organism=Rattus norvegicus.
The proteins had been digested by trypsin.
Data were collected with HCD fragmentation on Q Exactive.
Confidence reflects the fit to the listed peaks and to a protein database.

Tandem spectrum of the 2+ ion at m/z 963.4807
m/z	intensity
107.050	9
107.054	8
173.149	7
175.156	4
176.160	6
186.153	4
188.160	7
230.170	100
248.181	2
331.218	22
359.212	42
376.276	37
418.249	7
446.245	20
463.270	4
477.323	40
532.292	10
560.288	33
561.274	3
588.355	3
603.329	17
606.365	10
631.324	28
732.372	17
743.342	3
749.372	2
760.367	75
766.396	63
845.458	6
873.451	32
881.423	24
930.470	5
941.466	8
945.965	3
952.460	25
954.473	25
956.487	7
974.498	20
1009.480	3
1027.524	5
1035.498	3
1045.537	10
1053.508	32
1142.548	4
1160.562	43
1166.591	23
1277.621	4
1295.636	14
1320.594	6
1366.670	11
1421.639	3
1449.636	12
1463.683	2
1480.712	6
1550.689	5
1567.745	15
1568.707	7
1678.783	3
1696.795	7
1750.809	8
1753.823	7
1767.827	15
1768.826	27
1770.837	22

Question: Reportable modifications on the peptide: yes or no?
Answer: Yes. Reportable: a TMT 6/10/11-plex tag on the N-terminus, carbamidomethylation on C10 and a TMT 6/10/11-plex tag on K13.

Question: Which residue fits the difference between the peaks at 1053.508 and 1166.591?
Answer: Gap: 113.083 | Match: leucine or isoleucine (L/I) | Residue mass: 113.084

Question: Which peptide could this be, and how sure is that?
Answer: {"(tmt)-ESNAELTADC(cam)ETK(tmt)": 0.99}

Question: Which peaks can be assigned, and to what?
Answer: 230.170 tag ion | 331.218 a1 | 359.212 b1 | 376.276 y1 | 418.249 a2 | 446.245 b2 | 477.323 y2 | 532.292 a3 | 560.288 b3 | 588.355 y3-18 | 603.329 a4 | 606.365 y3 | 631.324 b4 | 732.372 a5 | 743.342 b5-17 | 749.372 y4-17 | 760.367 b5 | 766.396 y4 | 845.458 a6 | 873.451 b6 | 881.423 y5 | 952.460 y6 | 954.473 p-18(2+) | 956.487 b7-18 | 974.498 b7 | 1027.524 b8-18 | 1035.498 y7-18 | 1045.537 b8 | 1053.508 y7 | 1142.548 b9-18 | 1160.562 b9 | 1166.591 y8 | 1277.621 y9-18 | 1295.636 y9 | 1320.594 b10 | 1366.670 y10 | 1421.639 a11 | 1449.636 b11 | 1463.683 y11-17 | 1480.712 y11 | 1550.689 b12 | 1567.745 y12